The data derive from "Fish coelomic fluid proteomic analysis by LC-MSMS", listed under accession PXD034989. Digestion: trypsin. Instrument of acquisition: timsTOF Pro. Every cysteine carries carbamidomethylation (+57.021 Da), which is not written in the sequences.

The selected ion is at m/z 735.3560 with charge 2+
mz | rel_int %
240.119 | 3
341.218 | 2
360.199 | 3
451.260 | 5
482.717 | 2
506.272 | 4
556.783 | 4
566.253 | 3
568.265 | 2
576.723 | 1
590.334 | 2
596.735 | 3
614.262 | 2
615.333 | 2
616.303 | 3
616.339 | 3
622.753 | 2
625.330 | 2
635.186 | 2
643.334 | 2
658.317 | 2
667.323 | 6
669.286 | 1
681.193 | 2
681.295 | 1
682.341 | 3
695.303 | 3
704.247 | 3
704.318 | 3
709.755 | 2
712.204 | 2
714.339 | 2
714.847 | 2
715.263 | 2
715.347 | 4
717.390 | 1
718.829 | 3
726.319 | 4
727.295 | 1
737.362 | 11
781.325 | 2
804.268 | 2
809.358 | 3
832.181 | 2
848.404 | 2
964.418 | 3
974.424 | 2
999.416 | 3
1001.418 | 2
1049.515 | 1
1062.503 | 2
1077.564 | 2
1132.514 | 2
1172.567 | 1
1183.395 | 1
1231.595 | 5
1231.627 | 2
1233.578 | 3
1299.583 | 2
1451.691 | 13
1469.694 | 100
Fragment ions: 451.260 [y3], 482.717 [y7++], 506.272 [b5], 615.333 [a6], 616.303 [y10++], 625.330 [b6-H2O], 643.334 [b6], 658.317 [y11-NH3++], 726.319 [y5], 809.358 [y6-H2O], 964.418 [y7], 1001.418 [b9-H2O], 1132.514 [b10], 1231.595 [y10], 1469.694 [prec]
Putative peptide: HTGPLHTCDIYR
Certainty: 90%
Other possibilities: none
Modifications: only the fixed ones
Backbone bonds with an ion: 6 of 11
Protein: Angiotensin-converting enzyme (ace, A0A8C9ZVH2)
Residues: 564-575